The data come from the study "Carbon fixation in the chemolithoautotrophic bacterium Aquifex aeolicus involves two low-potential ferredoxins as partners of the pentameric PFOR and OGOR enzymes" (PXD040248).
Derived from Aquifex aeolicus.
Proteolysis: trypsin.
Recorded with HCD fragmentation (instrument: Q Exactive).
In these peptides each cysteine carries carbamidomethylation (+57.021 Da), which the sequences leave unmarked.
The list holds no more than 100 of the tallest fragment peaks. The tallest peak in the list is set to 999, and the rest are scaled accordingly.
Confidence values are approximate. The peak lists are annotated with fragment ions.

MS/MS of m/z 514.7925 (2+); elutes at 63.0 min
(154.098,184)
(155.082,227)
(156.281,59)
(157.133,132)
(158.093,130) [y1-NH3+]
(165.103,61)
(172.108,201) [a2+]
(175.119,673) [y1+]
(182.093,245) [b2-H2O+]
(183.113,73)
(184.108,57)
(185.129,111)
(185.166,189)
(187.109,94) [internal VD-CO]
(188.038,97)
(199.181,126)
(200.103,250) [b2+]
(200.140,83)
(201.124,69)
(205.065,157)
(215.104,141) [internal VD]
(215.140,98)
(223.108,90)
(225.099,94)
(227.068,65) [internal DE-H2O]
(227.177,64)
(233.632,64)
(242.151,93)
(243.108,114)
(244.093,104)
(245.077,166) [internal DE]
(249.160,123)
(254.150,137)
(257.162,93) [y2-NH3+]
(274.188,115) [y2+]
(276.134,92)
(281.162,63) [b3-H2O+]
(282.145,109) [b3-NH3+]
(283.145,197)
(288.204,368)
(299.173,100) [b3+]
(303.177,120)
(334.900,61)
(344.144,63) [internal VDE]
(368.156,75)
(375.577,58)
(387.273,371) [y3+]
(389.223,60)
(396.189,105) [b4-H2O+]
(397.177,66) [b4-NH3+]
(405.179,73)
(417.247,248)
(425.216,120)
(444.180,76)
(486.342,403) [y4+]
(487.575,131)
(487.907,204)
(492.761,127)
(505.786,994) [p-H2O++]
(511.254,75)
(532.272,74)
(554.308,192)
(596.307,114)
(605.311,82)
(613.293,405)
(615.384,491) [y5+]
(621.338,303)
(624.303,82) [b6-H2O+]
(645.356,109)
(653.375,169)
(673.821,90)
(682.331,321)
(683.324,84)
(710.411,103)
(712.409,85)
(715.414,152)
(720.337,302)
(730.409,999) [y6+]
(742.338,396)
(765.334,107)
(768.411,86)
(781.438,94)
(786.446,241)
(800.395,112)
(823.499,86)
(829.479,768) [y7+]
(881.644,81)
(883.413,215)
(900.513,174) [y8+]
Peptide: QAVDEVLVR, 99%
Elemental formula: C44H77N13O15 | Calculated monoisotopic mass: 1027.5662 Da | Error: +4.1 ppm | Bonds covered: 8 of 8 | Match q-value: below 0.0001 | Neutral mass: 1027.570 Da | Residues whose order the peaks leave open: none